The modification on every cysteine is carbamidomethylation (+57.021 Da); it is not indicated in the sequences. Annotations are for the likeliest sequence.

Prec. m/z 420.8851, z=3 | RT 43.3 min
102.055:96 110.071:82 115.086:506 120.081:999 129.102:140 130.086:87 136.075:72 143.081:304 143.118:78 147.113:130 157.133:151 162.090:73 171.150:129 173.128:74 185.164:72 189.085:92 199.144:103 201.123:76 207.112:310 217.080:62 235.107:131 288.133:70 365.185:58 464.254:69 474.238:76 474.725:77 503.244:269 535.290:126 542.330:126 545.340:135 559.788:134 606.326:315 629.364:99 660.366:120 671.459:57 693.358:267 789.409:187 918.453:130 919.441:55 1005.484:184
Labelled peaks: {"y1+ +K": 147.113, "y4+ +IRE": 545.340, "y5+ +D": 660.366, "y6+ +E": 789.409, "y7+ +E": 918.453, "y8+ +S": 1005.484, "y8++": 503.244, "y9++ +L": 559.788, "b2+ +AA": 143.081, "y1-H2O+": 129.102, "y1-NH3+": 130.086, "a2+": 115.086, "E immonium": 102.055}
ID: AALSEEDIREK
Posterior probability: 99%
Other possibilities: -
Mods: none | Precursor error: -1.8 ppm | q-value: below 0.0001 | Order not fixed by the main ion series: I8-E10
Another precursor seems to contribute: FSAAVM[+15.9949]AK [z=2] - b2+ 235.107, y3+ 365.185, y4+ 464.254, y5+ 535.290, y6+ 606.326, y7+ 693.358

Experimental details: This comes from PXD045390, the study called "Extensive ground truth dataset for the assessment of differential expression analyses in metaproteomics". The proteins had been digested by trypsin. Spectra were recorded on Orbitrap Exploris 480 using HCD fragmentation.